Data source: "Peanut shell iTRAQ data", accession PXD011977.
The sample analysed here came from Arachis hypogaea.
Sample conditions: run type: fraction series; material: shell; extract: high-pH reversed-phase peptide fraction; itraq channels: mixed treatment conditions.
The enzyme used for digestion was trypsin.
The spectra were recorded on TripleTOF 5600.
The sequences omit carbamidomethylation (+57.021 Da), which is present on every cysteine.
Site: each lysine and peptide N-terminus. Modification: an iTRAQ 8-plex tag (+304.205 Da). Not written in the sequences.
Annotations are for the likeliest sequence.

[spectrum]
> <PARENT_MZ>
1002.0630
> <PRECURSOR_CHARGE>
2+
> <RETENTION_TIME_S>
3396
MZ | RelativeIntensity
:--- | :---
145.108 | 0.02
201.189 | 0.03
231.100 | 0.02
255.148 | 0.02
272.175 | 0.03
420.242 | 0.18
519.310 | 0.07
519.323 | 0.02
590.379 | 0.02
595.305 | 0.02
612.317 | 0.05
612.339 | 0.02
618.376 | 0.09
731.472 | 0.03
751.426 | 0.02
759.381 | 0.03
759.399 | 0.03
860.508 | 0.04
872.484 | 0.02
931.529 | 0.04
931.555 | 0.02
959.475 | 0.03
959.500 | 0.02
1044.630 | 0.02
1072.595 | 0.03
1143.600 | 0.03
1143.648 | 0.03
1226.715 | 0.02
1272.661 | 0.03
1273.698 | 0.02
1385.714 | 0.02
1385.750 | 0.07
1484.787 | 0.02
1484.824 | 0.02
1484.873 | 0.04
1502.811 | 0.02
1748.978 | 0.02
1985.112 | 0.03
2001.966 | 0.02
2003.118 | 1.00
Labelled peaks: 255.148 y2-NH3+ | 272.175 y2+ | 420.242 b1+ | 519.310 b2+ | 590.379 a3+ | 612.317 y5+ | 618.376 b3+ | 731.472 b4+ | 759.381 y6+ | 860.508 b5+ | 872.484 y7+ | 931.529 b6+ | 959.500 y8+ | 1044.630 b7+ | 1072.595 y9+ | 1143.600 y10+ | 1226.715 b9-H2O+ | 1272.661 y11+ | 1385.750 y12+ | 1484.824 y13+ | 2003.118 prec+
Best hit: DVVLEALSLFPENPR - very high
Formula: C84[13C]7H147N22[15N]O27 | Calculated mass: 2002.1042 Da | Mass error: +3.6 ppm | Bond coverage: 11 of 14 | Protein: Acyl-activating enzyme 5, peroxisomal (Ahy_A07g032342, A0A445C6T5) | Order not fixed by the main ion series: P11-N13, P14-R15